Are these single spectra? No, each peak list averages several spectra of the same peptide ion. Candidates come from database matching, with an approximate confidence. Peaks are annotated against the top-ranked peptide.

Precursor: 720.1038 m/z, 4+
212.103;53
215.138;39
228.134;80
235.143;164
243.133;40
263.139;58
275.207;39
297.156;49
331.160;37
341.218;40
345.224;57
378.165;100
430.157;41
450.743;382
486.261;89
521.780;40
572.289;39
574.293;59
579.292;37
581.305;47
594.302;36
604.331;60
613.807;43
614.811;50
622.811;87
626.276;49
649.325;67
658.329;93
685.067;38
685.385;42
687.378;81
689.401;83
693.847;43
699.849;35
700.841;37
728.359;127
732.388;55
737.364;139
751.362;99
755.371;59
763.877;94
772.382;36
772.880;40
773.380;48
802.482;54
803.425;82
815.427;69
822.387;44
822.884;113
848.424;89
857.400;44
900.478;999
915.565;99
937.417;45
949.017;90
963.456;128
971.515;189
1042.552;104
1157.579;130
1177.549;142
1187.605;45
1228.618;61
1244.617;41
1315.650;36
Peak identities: 275.207 = y2, 604.331 = y5, 732.388 = y6, 803.425 = y7, 900.478 = y8, 450.743 = y8^2, 971.515 = y9, 486.261 = y9^2, 1042.552 = y10, 521.780 = y10^2, 1157.579 = y11, 579.292 = y11^2, 1228.618 = y12, 614.811 = y12^2, 331.160 = b3, 685.385 = b7, 1315.650 = y26-H2O^2, 212.103 = b2-H2O, 297.156 = PAQ internal, 626.276 = PAQAEE internal
First choice: TQTGALIMIFDS(+57.02)ADGAADAAPAQAEEKK
ID confidence: good
Mods: carbamidomethylation on S12 | Calculated monoisotopic mass: 2876.3862 Da | Explained intensity: 46% | Bonds covered: 11 of 27 | Protein's organism: Escherichia coli | Order not shown by the fragments: T1-T3, G4-I7, M8-A16, A24-E26

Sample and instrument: Species sampled: Escherichia coli. How were the ions fragmented? By HCD.